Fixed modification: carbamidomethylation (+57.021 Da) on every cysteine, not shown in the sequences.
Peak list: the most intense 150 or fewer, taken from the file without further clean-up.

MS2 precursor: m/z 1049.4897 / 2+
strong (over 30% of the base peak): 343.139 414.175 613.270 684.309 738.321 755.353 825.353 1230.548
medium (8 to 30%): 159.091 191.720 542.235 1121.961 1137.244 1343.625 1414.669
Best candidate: (fo)-QWAQAAAIYELSSSNSESK (prob. 0.90)
PTMs: formylation on the N-terminus
Elemental formula: C90H136N24O34
Monoisotopic mass: 2096.9651 Da
Error: -0.1 ppm
Bonds covered: 9 of 18
Protein match: Tetratricopeptide repeat-containing protein (SAMN05444388_1117, A0A1M5T6F1)
Residues: 398-416
Fragment matches:
mz,ion
159.091,imm. W
343.139,b2
414.175,b3
542.235,b4
613.270,b5
684.309,b6
738.321,y7
755.353,b7
825.353,y8
1230.548,y11
1343.625,y12
1414.669,y13

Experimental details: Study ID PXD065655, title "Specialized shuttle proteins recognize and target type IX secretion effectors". Species: Flavobacterium johnsoniae. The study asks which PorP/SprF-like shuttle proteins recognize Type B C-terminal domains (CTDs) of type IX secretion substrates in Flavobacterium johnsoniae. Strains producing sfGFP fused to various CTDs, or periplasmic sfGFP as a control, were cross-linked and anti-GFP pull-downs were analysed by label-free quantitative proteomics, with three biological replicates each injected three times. Sample conditions: strain: CJ1827 (streptomycin-resistant derivative of ATCC 17061); material: cell lysate; medium: Casitone Yeast Extract (CYE); extract: anti-GFP co-immunoprecipitation after DSSO cross-linking. The digesting enzyme was trypsin. Acquisition was done on Q Exactive Plus. Processing: isotope clusters collapsed and converted to charge 1; other peaks left as measured.